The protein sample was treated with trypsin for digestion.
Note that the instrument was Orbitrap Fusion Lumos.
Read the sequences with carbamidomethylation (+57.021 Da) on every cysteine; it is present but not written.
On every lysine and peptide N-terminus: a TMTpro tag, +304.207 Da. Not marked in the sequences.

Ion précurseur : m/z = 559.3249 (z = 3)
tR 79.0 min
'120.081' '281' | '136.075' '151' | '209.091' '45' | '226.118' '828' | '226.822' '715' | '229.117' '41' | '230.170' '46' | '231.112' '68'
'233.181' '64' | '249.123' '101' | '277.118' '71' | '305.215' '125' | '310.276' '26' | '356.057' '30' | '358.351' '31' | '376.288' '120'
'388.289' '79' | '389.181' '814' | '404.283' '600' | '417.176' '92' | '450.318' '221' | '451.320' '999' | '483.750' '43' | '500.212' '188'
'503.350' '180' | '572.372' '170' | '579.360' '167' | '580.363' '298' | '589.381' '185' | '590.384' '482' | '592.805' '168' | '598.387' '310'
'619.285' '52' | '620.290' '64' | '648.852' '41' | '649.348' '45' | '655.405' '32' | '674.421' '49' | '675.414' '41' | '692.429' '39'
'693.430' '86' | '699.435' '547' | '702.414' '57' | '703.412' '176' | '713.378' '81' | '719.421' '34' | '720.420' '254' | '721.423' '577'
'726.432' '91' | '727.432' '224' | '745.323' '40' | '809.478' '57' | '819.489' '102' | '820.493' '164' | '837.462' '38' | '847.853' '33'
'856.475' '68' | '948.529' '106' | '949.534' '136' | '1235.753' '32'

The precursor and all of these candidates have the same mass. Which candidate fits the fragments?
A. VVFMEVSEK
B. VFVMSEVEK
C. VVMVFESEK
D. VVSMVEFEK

VVSMVEFEK (D). Matching b and y ions: 4 for A, 3 for B, 4 for C and 10 for D.

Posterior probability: 99%
Explained peaks:
mz,ion
120.081,imm(F)
229.117,internal VE
249.123,internal EF-28
277.118,internal EF
305.215,intact tag
376.288,a(1)
404.283,b(1)
451.320,y(1)
503.350,b(2)
572.372,b(3)-18
580.363,y(2)
590.384,b(3)
693.430,a(4)
703.412,b(4)-18
721.423,b(4)
727.432,y(3)
820.493,b(5)
856.475,y(4)
949.534,b(6)